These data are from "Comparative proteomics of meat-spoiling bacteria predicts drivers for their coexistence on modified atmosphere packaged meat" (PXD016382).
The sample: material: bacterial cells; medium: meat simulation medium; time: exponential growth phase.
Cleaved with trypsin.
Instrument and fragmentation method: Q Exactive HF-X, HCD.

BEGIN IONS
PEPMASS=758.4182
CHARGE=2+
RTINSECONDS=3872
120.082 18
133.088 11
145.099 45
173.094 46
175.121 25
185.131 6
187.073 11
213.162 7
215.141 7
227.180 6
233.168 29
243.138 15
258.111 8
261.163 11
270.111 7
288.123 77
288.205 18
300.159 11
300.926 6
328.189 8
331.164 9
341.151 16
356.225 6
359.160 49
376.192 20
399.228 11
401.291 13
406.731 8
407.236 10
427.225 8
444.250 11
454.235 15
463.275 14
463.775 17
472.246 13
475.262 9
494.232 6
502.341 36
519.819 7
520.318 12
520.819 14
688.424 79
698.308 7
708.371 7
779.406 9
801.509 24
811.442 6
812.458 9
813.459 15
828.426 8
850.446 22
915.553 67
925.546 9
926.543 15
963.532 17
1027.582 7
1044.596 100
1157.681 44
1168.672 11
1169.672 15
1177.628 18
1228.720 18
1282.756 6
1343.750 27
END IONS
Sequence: TADALENIWTIIR [90%]
Mods: none | Calculated monoisotopic mass: 1514.8093 Da | Error: +8.3 ppm | Share of listed intensity explained: 67% | Backbone bonds with an ion: 11 of 12 | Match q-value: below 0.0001 | Observed mass: 1514.822 Da | Order not shown by the fragments: T1-A2
Interpreted peaks:
145.099 → a2
173.094 → b2
175.121 → y1
185.131 → internal-AL
187.073 → internal-AD
215.141 → internal-TI
227.180 → internal-II
243.138 → internal-LE
258.111 → internal-ADA
270.111 → b3-H2O
288.123 → b3
288.205 → y2
300.159 → internal-DAL
331.164 → a4
341.151 → b4-H2O
359.160 → b4
401.291 → y3
444.250 → a5
454.235 → b5-H2O
472.246 → b5
502.341 → y4
688.424 → y5
698.308 → b7-NH3
801.509 → y6
828.426 → b8
915.553 → y7
1044.596 → y8
1157.681 → y9
1228.720 → y10
1343.750 → y11